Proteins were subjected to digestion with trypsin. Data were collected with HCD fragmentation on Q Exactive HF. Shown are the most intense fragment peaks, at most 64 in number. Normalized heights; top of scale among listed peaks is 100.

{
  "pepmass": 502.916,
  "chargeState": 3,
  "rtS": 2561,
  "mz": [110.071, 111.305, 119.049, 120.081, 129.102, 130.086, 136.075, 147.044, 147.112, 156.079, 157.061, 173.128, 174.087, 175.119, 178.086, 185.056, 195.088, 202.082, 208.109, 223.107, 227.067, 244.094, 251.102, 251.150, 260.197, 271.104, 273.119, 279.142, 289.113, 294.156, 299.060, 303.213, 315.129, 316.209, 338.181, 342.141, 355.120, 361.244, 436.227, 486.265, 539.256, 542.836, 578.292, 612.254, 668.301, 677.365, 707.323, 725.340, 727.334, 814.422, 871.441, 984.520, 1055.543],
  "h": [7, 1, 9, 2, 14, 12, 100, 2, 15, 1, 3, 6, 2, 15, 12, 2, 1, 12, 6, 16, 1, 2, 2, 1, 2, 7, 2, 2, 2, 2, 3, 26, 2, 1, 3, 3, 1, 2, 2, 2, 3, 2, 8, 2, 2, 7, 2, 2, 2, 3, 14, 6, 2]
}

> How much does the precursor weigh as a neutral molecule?
From (m/z − 1.00728) × 3 we get 1505.726 Da.

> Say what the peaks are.
y(1) +K 147.112
y(2) +I 260.197
y(3) +T 361.244
y(5) +NC 578.292
y(6) +V 677.365
y(7) +H 814.422
y(8) +G 871.441
y(8)++ 436.227
y(9) +L 984.520
b(2) +YS 251.102
y(1)-H2O 129.102
y(1)-NH3 130.086
a(2) 223.107
internal-SN-CO 174.087
internal-GH 195.088
internal-SN 202.082
internal-SNS-H2O 271.104
internal-NSA 273.119
internal-SNS 289.113
internal-GHV 294.156
imm(H) 110.071
imm(Y) 136.075

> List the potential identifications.
YSNSALGHVNCTIK (0.99)

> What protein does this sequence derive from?
Reticulon (RTN4, A0ABI7VS56), residues 1089 to 1102.

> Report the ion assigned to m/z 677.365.
The peak at m/z 677.365 comes from y(6), that is, the last 6 residues (VNCTIK), charge 1+.

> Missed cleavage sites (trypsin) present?
None present.